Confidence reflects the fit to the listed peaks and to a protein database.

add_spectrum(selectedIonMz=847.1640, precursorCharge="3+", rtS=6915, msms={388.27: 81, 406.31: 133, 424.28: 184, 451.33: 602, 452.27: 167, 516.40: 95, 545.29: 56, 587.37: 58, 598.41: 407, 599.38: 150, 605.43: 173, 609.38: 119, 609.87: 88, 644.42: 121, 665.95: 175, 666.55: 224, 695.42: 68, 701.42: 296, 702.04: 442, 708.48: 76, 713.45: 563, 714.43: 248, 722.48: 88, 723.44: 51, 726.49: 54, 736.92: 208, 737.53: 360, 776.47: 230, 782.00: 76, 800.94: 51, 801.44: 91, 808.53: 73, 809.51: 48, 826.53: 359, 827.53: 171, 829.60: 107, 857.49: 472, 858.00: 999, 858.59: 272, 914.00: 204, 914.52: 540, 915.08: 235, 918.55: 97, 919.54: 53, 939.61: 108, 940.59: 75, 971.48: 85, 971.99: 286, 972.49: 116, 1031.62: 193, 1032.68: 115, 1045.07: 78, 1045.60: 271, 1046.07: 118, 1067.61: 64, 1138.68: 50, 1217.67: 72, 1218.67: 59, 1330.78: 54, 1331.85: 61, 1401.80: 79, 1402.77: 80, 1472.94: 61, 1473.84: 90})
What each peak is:
  424.28 a1
  451.33 y1
  516.40 b7++
  598.41 y2
  599.38 y2 isotope
  605.43 y8++
  609.38 b9++
  665.95 b10++
  695.42 y3-H2O
  701.42 b11++
  713.45 y3
  714.43 y3 isotope
  722.48 b4
  723.44 b4 isotope
  726.49 y10++
  736.92 b12++
  800.94 b13++
  808.53 y4-H2O
  826.53 y4
  827.53 y4 isotope
  857.49 b14++
  914.52 b15++
  918.55 b6
  919.54 b6 isotope
  939.61 y5
  940.59 y5 isotope
  971.99 b16++
  1031.62 b7
  1032.68 b7 isotope
  1067.61 y6
  1138.68 y7
  1217.67 b9
  1218.67 b9 isotope
  1330.78 b10
  1401.80 b11
  1402.77 b11 isotope
  1472.94 b12
Call: [TMTpro]-FVGNPVLGELAAQLLDFK[TMTpro]
Probability correct: 99%
Monoisotopic mass: 2538.4707 Da
Error: -0.2 ppm
Bond coverage: 13 of 17
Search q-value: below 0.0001
Protein: Phytanoyl-CoA dioxygenase (KY5_6964c, A0A291QK82)
Organism: Streptomyces formicae
Residues whose order the peaks leave open: F1-N4, P5-V6

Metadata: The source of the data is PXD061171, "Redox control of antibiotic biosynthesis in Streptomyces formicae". The sample was sourced from Streptomyces formicae. Sample conditions: material: whole-cell biomass; medium: SFM agar; time: 5 days growth. The digest was prepared with trypsin. Acquisition: CID on Orbitrap Eclipse. The fragment scans are low resolution (about ±0.5 m/z).